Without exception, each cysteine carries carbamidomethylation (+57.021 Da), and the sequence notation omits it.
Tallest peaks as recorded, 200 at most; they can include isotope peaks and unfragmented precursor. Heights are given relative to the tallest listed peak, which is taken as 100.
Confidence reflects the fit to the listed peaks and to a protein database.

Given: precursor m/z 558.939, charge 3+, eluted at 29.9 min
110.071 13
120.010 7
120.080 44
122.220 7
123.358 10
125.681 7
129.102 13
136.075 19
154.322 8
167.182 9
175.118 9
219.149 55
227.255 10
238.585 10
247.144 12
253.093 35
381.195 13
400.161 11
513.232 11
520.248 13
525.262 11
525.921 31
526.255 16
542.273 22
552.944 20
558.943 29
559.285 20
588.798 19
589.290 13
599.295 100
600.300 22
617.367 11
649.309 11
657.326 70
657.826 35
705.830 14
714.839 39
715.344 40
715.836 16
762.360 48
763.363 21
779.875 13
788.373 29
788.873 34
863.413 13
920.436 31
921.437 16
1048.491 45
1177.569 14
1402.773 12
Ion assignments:
- imm H, 110.071
- imm F, 120.080
- imm Y, 136.075
- y1, 175.118
- a2, 219.149
- b2, 247.144
- int. DH, 253.093
- int. FDH, 400.161
- y13^3+, 525.921
- y13^3+ M+1, 526.255
- y4, 542.273
- prec-H2O^3+, 552.944
- prec^3+, 558.943
- y10^2+, 588.798
- y5, 599.295
- y5 M+1, 600.300
- y11^2+, 657.326
- y11^2+ M+1, 657.826
- y12-H2O^2+, 705.830
- y12^2+, 714.839
- y12^2+ M+1, 715.344
- y6, 762.360
- y6 M+1, 763.363
- y13^2+, 788.373
- y13^2+ M+1, 788.873
- y7, 863.413
- y8, 920.436
- y8 M+1, 921.437
- y9, 1048.491
Best match: VFDHKQGTYGGYFR, probability 0.99
Monoisotopic mass: 1673.7950 Da | Matched intensity: 79% | Bonds covered: 11 of 13 | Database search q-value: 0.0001 | Measured neutral mass: 1673.795 Da | Stretches of unproven order: G11-F13

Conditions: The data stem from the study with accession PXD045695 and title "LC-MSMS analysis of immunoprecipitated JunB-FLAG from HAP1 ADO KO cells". In terms of species, the sample is from Homo sapiens. The study asks whether N-terminal cysteine proteins are acetylated by NatA or oxidised by the oxygen-sensing enzyme ADO. Here, FLAG-tagged JunB was immunoprecipitated from ADO knockout HAP1 cells treated with control siRNA or siRNA against NAA10 or NAA20, with two biological replicates each. The JunB N-terminal acetylation status was then determined by LC-MS/MS. The sample: strain: HAP1; material: cells; genotype: ADO knockout, transfected with JUNB-FLAG plasmid; health: chronic myelogenous leukemia derived cell line; treatment: non-targeting control siRNA; dose: 25 nM siRNA; medium: IMDM; extract: JUNB-FLAG immunoprecipitation (Flag-Trap), Arg-C digest. Spectra from Orbitrap Eclipse, fragmentation method HCD.